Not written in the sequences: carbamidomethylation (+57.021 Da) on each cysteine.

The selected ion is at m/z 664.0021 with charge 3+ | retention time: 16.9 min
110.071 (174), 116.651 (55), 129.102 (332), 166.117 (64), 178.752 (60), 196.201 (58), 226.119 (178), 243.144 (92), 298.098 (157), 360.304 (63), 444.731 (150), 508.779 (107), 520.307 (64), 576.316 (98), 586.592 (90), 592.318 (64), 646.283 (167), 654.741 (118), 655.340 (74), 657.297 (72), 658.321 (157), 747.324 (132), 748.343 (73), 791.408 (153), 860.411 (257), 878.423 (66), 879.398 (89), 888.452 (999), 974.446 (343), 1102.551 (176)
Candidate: RASSEDTLNKPGSASSGVAR
Match probability: 90%
Close rivals: none close
Calculated monoisotopic mass: 1988.9875 Da; Precursor error: -1.5 ppm; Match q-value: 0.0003; Protein match: Cytospin-B (Specc1, Q5SXY1); Protein positions: 52-71; Species: Mus musculus
Assigned peaks: 576.316 y6; 791.408 y9; 888.452 y10; 444.731 y10++; 508.779 y11++; 646.283 b6; 747.324 b7; 860.411 b8; 974.446 b9; 1102.551 b10; 658.321 p-NH3+++; 243.144 NK internal

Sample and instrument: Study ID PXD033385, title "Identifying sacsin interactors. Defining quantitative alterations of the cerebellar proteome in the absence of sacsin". The study's record names Homo sapiens and Mus musculus. Recorded for this sample: strain: C57BL/6; material: cerebellum; genotype: wild type; extract: whole tissue lysate (8 M urea); method: Orbitrap Exploris 480. Cleaved with trypsin. Peptides were fragmented with HCD.